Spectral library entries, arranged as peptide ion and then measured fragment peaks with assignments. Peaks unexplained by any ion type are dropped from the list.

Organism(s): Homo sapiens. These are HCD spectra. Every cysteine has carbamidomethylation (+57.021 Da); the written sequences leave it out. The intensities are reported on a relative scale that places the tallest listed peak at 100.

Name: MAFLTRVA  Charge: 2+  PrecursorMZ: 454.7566
72.082	49	Imm-V
74.061	7	Imm-T
86.097	100	Imm-L/I
90.056	10	y1
104.053	56	Imm-M
120.081	69	Imm-F
175.090	59	a2
203.085	35	b2
233.165	15	internal-FL-CO
261.159	5	internal-FL
350.153	8	b3
446.273	34	y4
518.312	5	internal-FLTR
559.357	37	y5
706.426	53	y6
777.463	27	y7
Assignment confidence: almost certain

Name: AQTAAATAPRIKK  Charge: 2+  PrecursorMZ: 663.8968
129.102	88	y1-H2O
130.086	8	y1-NH3
147.113	16	y1
172.108	10	a2
173.092	14	internal-TA
183.076	43	b2-NH3
200.103	100	b2
226.118	16	internal-TAA-H2O
244.129	16	internal-TAA
283.140	29	b3-H2O
284.124	11	b3-NH3
301.151	33	b3
315.166	12	internal-TAAA
354.177	28	b4-H2O
355.162	11	b4-NH3
372.187	12	b4
425.214	13	b5-H2O
426.198	8	b5-NH3
443.224	11	b5
555.341	7	y11-H2O^2+
564.350	22	y11^2+
641.444	41	y5
654.891	15	parent-H2O^2+
712.484	31	y6
813.530	69	y7
884.568	86	y8
955.605	79	y9
1026.642	53	y10
1127.690	77	y11
Assignment confidence: almost certain

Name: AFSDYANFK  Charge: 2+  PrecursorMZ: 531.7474
120.081	31	Imm-F
129.102	10	y1-H2O
136.075	3	Imm-Y
147.113	3	y1
191.118	68	a2
203.066	2	internal-SD
207.113	1	internal-FS-CO
219.113	28	b2
235.108	2	internal-FS
294.181	4	y2
306.145	4	b3
408.224	5	y3
413.690	5	y7-H2O^2+
479.262	8	y4
487.224	6	y8-H2O^2+
496.228	6	y8^2+
522.741	15	parent-H2O^2+
642.324	16	y5
757.351	15	y6
826.372	3	y7-H2O
844.382	100	y7
991.449	3	y8
Assignment confidence: almost certain

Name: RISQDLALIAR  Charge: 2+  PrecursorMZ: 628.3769
112.087	8	Imm-R-NH3
158.092	15	y1-NH3
175.119	62	y1
185.128	6	internal-LA
229.129	17	y2-NH3
246.156	8	y2
253.166	7	b2-NH3
298.212	6	internal-LAL
342.213	10	y3-NH3
392.716	7	b7^2+
485.280	6	b4
543.363	7	y5
583.282	24	b5-NH3
600.309	83	b5
619.372	14	parent-H2O^2+
619.864	98	parent-NH3^2+
656.444	100	y6
713.392	10	b6
767.404	10	b7-NH3
771.469	9	y7
784.429	35	b7
869.523	15	a8
880.490	15	b8-NH3
897.513	53	b8
982.602	12	a9
986.562	31	y9
993.572	7	b9-NH3
1010.599	22	b9
1053.639	17	a10
1081.635	22	b10
1099.645	29	y10
Assignment confidence: almost certain